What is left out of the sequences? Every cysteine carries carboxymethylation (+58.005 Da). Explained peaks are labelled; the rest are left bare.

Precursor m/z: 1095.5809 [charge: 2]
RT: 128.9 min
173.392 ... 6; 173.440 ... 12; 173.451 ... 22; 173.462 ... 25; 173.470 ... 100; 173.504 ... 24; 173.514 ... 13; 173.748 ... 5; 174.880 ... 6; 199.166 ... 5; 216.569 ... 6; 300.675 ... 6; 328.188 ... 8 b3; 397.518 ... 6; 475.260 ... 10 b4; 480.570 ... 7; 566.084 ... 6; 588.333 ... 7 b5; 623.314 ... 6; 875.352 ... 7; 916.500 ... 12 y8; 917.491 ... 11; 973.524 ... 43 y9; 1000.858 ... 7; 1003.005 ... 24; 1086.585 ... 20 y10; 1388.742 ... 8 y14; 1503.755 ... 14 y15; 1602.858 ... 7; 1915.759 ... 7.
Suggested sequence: DIVFLVDGSSALGPANFQAIR
Estimated probability: 0.90
Modified residues: none
Molecular formula: C99H156N26O30
Precursor mass error: -0.4 ppm
Cleavages seen: 8 of 20
Neutral mass: 2189.147 Da

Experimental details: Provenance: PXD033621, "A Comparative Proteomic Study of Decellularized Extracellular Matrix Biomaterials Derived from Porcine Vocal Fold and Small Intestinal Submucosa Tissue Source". Material from Sus scrofa was analysed. Conditions of this sample: material: vocal fold; treatment: native (not decellularized). Digestion enzyme: trypsin. The instrument in this experiment was Orbitrap Fusion.